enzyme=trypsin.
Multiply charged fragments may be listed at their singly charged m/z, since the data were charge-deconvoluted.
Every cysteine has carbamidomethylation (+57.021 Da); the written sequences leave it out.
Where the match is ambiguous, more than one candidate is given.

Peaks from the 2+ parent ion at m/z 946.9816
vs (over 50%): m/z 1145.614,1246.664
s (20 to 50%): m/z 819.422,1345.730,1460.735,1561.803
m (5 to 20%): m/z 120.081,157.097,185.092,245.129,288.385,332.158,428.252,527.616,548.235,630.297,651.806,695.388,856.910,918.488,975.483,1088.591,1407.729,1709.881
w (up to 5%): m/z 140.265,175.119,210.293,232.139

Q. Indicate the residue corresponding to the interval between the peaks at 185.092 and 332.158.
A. The peaks are 147.066 apart, matching phenylalanine (F) with residue mass 147.068.

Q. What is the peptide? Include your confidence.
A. {"SPFTDVTGGLVSQQMLGR": 0.99}

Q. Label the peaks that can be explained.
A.
120.081  imm(F)
157.097  a2
175.119  y1
185.092  b2
232.139  y2
245.129  PF internal
332.158  b3
428.252  LVSQ internal
548.235  b5
819.422  y7
918.488  y8
975.483  b10
1088.591  y10
1145.614  y11
1246.664  y12
1345.730  y13
1460.735  y14
1561.803  y15

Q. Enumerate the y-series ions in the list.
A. y1, y2, y7, y8, y10, y11, y12, y13, y14 and y15.

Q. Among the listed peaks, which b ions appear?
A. b2, b3, b5 and b10.